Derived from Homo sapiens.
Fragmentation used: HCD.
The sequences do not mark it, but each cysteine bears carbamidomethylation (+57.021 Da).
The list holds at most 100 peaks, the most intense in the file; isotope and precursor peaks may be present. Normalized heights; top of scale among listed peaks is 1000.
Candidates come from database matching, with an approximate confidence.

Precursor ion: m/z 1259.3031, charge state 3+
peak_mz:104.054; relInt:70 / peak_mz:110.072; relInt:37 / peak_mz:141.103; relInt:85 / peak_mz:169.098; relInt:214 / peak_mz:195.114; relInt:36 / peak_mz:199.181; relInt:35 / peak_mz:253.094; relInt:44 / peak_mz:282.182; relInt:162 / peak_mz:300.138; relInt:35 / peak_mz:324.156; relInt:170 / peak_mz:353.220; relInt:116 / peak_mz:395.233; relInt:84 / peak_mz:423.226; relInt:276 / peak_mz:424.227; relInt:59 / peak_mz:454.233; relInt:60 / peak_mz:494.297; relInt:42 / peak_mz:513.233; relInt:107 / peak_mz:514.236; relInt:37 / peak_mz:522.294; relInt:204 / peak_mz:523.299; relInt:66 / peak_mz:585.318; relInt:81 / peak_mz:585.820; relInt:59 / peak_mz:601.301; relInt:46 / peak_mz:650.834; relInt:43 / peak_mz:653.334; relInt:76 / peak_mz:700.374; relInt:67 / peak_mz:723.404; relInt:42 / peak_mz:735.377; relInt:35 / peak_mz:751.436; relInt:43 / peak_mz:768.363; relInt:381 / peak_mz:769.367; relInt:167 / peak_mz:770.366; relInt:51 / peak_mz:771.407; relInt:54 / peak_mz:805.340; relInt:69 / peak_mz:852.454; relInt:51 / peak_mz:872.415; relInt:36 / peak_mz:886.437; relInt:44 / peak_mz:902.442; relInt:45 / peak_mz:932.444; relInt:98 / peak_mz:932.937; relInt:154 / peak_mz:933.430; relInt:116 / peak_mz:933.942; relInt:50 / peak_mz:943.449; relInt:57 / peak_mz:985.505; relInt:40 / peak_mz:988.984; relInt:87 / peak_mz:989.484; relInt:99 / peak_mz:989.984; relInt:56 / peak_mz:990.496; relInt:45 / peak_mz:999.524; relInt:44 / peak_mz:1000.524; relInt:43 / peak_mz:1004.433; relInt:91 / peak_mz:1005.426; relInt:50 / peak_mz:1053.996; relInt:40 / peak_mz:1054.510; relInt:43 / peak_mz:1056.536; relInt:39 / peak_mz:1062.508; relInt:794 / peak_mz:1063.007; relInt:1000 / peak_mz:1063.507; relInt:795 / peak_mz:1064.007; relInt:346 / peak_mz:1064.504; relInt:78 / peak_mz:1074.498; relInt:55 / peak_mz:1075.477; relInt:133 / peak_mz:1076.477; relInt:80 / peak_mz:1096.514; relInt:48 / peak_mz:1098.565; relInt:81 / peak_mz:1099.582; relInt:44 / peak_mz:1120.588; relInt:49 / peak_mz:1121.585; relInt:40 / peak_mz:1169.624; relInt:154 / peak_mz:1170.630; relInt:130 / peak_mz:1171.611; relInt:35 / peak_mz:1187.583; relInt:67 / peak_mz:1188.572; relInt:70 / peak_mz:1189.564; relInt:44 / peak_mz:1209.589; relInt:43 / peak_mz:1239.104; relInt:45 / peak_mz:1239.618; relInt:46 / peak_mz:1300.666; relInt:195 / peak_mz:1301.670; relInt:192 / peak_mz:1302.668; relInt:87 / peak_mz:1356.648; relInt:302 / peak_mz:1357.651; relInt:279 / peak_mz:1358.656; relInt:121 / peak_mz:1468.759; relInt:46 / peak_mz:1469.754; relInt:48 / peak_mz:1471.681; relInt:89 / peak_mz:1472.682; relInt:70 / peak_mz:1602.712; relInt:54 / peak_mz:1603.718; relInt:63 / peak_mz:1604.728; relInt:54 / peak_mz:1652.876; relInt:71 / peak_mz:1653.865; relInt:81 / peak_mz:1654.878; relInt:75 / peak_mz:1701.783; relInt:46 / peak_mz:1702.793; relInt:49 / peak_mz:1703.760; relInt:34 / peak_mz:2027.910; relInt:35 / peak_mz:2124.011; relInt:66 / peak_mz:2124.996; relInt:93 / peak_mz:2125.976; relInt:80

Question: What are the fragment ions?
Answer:
y4	513.233
y6 +YE	805.340
y8 +AQ	1004.433
y9 +A	1075.477
y10 +L	1188.572
y12 +PA	1356.648
y13 +D	1471.681
y14 +M	1602.712
y15 +V	1701.783
y19	2124.011
y19++	1062.508
b7	723.404
b8 +E	852.454
b9 +F	999.524
b11 +VA	1169.624
b12 +M	1300.666
b14 +PA	1468.759
b16 +LA	1652.876
y19-NH3++	1053.996
a2	199.181
PA-CO internal	141.103
PA internal	169.098
PP internal	195.114
HD internal	253.094
PAL internal	282.182
AMP internal	300.138
PPE internal	324.156
PALA internal	353.220
PPEV internal	423.226
PNLE internal	454.233
PPEVV internal	522.294
PNLEF internal	601.301
PPEVVM internal	653.334
PNLEFV internal	700.374
immonium M	104.054
immonium H	110.072
PPEV internal M+1	424.227
y4 M+1	514.236
PPEVV internal M+1	523.299
b9 M+1	1000.524
y19++ M+1	1063.007
y19++ M+2	1063.507
y19++ M+3	1064.007
y9 M+1	1076.477
b11 M+1	1170.630
b12 M+1	1301.670
b12 M+2	1302.668
y12 M+1	1357.651
y12 M+2	1358.656
b14 M+1	1469.754
y13 M+1	1472.682
y14 M+1	1603.718
y14 M+2	1604.728
y15 M+1	1702.793

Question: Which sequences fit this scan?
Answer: LIGDPNLEFVAMPALAPPEVVMDPALAAQYEHDLE
Chance of being right: 0.99

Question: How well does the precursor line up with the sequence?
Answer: Referenced to the computed m/z of 1259.2914, the error is +9.3 ppm.

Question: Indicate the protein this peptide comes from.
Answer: GTP-binding nuclear protein Ran (RAN, P62826), residues 168 to 202.